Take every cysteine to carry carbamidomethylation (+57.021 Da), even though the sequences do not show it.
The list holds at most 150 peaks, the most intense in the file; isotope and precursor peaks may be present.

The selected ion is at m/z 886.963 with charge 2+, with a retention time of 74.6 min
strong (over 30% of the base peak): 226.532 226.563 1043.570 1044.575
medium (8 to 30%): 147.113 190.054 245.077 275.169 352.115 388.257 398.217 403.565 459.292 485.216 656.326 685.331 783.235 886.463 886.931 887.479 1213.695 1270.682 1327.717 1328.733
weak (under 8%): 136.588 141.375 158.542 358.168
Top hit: SPNFGGGLPTEVSAAIGAK
ID confidence: fairly high
Modifications: none
Calculated monoisotopic mass: 1771.9105 Da
Matched intensity: 35%
Bonds covered: 8 of 18
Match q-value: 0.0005
Peptide ends: one end was not made by the enzyme
Residues the ladder does not order: S1-F4, G7-L8, P9-A14, G17-A18
Peak assignments: 147.11 (y1); 275.17 (y3); 388.26 (y4); 459.29 (y5); 485.22 (b5-H2O); 1043.57 (y11); 1044.58 (y11 iso1); 1213.70 (y13); 1270.68 (y14); 1327.72 (y15)

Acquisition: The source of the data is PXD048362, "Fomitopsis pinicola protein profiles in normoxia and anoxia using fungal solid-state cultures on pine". The material is from Fomitopsis pinicola. Protease for the digest: trypsin. The instrument used was Orbitrap Exploris 480.